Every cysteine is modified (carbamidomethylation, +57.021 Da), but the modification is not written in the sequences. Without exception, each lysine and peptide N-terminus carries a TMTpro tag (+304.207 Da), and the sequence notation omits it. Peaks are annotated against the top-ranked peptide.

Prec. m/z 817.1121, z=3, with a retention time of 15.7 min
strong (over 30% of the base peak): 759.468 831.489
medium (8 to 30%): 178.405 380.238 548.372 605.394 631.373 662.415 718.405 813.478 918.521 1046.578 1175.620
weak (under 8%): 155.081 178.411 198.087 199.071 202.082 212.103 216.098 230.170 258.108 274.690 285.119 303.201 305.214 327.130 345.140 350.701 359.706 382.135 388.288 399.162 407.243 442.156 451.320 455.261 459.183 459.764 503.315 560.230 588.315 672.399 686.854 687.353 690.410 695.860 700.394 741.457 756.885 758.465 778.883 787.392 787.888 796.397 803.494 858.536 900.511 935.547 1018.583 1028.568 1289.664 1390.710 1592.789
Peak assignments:
451.320  y1
548.372  y2
274.690  y2++
605.394  y3
303.201  y3++
662.415  y4
759.468  y5
380.238  y5++
858.536  y6
503.315  b2
631.373  b3
718.405  b4
831.489  b5
918.521  b6
1046.578  b7
1175.620  b8
1289.664  b9
1390.710  b10
700.394  b4-H2O
813.478  b5-H2O
900.511  b6-H2O
1028.568  b7-H2O
690.410  a4
803.494  a5
1018.583  a7
155.081  internal-PG
198.087  internal-QS-H2O
202.082  internal-NS
212.103  internal-PGG
216.098  internal-QS
258.108  internal-QE
327.130  internal-SQE-H2O
345.140  internal-SQE
459.183  internal-SQEN
305.214  whole tag
Peptide: PTQSISQENTNSVPGGPK (near certain)
Modifications: only the fixed ones | Chemical formula: C92[13C]14H175N25[15N]4O36 | Mass error: +1.6 ppm | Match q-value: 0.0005

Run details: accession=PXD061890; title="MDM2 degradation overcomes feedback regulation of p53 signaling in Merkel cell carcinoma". The biological material was derived from Homo sapiens. The sample was digested using trypsin. Setup: Orbitrap Fusion Lumos, HCD.